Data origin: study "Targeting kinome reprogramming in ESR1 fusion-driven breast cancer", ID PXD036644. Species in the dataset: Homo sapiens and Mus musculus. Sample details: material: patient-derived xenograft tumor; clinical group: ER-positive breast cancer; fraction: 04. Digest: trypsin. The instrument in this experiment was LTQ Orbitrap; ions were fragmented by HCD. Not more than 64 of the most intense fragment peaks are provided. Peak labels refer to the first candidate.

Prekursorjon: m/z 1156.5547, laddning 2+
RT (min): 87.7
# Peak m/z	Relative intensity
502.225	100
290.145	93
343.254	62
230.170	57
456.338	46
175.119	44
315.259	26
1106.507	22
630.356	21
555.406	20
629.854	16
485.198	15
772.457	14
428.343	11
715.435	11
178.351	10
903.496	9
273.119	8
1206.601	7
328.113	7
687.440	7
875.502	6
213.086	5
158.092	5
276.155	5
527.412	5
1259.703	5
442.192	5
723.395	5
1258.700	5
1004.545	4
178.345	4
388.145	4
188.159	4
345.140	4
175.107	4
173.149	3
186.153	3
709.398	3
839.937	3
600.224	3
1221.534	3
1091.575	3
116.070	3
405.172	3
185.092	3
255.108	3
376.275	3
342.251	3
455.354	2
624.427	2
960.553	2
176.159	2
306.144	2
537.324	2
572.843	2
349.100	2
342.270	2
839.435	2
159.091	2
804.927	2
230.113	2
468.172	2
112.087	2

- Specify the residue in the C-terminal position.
  That is arginine (R).

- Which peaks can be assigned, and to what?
  m/z 175.119: y(1)+
m/z 290.145: y(2)+
m/z 405.172: y(3)+
m/z 502.225: y(4)+
m/z 1106.507: y(10)+
m/z 1221.534: y(11)+
m/z 343.254: b(1)+
m/z 456.338: b(2)+
m/z 555.406: b(3)+
m/z 715.435: b(4)+
m/z 772.457: b(5)+
m/z 903.496: b(6)+
m/z 1004.545: b(7)+
m/z 1091.575: b(8)+
m/z 1206.601: b(9)+
m/z 158.092: y(1)-NH3+
m/z 273.119: y(2)-NH3+
m/z 388.145: y(3)-NH3+
m/z 485.198: y(4)-NH3+
m/z 600.224: y(5)-NH3+
m/z 315.259: a(1)+
m/z 428.343: a(2)+
m/z 527.412: a(3)+
m/z 687.440: a(4)+
m/z 875.502: a(6)+
m/z 185.092: internal-DP-CO
m/z 213.086: internal-DP
m/z 306.144: internal-GFT
m/z 328.113: internal-DPD
m/z 349.100: internal-C[+57.0215]GM
m/z 112.087: imm(R-NH3)
m/z 230.170: tag ion

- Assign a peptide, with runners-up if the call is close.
  [+229.1629]-LIVC[+57.0215]GMTSN[+0.9840]GFTIADPDDR
Probability correct: 99%

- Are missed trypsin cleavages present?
  No missed cleavages.

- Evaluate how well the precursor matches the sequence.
  With a calculated m/z of 1156.5586, the error comes to -3.4 ppm.

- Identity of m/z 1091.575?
  The peak at m/z 1091.575 is b(8)+: the first 8 residues (LIVCGMTS), charge 1+.